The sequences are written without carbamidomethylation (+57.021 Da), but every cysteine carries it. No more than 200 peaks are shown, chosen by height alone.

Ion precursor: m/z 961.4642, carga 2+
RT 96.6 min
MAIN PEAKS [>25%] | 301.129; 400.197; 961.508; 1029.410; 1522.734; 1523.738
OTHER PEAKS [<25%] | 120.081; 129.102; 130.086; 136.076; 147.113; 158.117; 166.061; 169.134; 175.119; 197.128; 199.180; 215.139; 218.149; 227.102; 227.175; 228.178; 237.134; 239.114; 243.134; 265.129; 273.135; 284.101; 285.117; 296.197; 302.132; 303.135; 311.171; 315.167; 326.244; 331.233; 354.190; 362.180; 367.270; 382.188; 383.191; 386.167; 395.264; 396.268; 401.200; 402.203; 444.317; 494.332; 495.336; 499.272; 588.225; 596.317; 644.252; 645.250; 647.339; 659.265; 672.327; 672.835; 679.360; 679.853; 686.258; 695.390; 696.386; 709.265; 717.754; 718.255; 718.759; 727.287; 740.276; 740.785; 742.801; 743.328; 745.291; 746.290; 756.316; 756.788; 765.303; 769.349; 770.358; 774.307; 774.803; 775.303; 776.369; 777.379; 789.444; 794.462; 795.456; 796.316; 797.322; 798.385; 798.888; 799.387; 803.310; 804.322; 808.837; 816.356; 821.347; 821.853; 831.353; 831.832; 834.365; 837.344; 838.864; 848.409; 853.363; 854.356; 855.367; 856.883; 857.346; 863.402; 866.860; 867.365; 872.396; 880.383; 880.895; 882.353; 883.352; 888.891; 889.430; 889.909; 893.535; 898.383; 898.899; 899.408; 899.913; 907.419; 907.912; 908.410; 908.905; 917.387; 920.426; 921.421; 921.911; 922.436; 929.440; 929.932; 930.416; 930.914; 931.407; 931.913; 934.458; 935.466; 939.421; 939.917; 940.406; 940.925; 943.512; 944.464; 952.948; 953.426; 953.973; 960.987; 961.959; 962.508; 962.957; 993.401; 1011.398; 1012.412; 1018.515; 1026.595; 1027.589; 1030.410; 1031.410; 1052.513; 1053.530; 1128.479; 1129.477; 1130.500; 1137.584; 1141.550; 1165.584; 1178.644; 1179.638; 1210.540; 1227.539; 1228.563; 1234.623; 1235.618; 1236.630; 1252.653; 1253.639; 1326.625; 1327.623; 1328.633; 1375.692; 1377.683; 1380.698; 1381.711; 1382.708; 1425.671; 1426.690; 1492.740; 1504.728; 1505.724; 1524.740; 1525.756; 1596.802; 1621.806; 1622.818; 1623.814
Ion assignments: {"285.117": "y2", "386.167": "y3", "588.225": "y5", "659.265": "y6", "803.310": "y8", "1029.410": "y10", "1128.479": "y11", "1227.539": "y12", "1326.625": "y13", "1425.671": "y14", "1522.734": "y15", "1621.806": "y16", "301.129": "b2", "400.197": "b3", "596.317": "b5", "695.390": "b6", "794.462": "b7", "893.535": "b8", "1011.398": "y10-H2O", "1504.728": "y15-H2O", "382.188": "b3-H2O", "273.135": "a2", "952.948": "precursor-NH3 2+", "169.134": "internal-VP-CO", "197.128": "internal-VP", "227.102": "internal-PE", "237.134": "internal-HV", "239.114": "internal-TH", "296.197": "internal-VPV", "383.191": "internal-VPEG", "395.264": "internal-VPVV", "494.332": "internal-PVVVV", "136.076": "Y immonium", "302.132": "b2 13C", "303.135": "b2 13C2", "396.268": "internal-VPVV 13C", "401.200": "b3 13C", "402.203": "b3 13C2", "495.336": "internal-PVVVV 13C", "1030.410": "y10 13C", "1031.410": "y10 13C2", "1129.477": "y11 13C", "1327.623": "y13 13C", "1328.633": "y13 13C2", "1505.724": "y15-H2O 13C", "1523.738": "y15 13C", "1524.740": "y15 13C2", "1525.756": "y15 13C3", "1622.818": "y16 13C", "1623.814": "y16 13C2"}
Hits: {"YHVPVVVVPEGSASDTHE": 0.99}
Chemical formula: C85H128N22O29
Explained intensity: 60%
From protein: Dolichyl-diphosphooligosaccharide--protein glycosyltransferase subunit 2 (RPN2, P04844)
Protein positions: 267-284
Taxon: Homo sapiens
Neutral mass: 1920.914 Da
Residues whose order the peaks leave open: Y1-H2, P9-E10, G11-S12, S14-D15, H17-E18

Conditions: The biological material was derived from Homo sapiens. Sample conditions: run type: fraction series; strain: HEK293; material: cells; dose: 250 µg peptide; fraction: 03. The spectra were recorded with HCD fragmentation.